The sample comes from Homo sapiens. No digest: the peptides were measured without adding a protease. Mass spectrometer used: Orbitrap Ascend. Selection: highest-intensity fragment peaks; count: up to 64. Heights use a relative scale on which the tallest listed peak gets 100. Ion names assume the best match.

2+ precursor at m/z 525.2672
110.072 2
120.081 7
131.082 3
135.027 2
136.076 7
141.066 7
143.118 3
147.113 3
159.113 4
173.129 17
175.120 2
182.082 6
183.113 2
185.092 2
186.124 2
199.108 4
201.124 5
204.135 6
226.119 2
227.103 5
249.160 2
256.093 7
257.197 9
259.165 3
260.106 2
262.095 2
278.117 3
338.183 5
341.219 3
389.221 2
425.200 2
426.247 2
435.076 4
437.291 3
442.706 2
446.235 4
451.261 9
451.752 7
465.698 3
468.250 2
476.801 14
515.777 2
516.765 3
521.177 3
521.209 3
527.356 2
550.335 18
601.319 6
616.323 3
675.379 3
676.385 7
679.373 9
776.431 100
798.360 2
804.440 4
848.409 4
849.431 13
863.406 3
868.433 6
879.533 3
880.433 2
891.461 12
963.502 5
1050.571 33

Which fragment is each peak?
175.120  y1 +R
338.183  y2 +Y
550.335  y4 +VL
679.373  y5 +E
776.431  y6 +P
891.461  y7 +D
446.235  y7++
141.066  b2-H2O
256.093  b3-H2O
131.082  a2
199.108  internal-PE-CO
227.103  internal-PE
136.076  Imm-Y

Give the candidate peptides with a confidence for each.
{"GTDPEVLYR": "99%"}

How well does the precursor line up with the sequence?
Theoretical m/z 525.2667; mass error +0.9 ppm.

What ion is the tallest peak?
It is y6 at m/z 776.431: the last 6 residues (PEVLYR), charge 1+.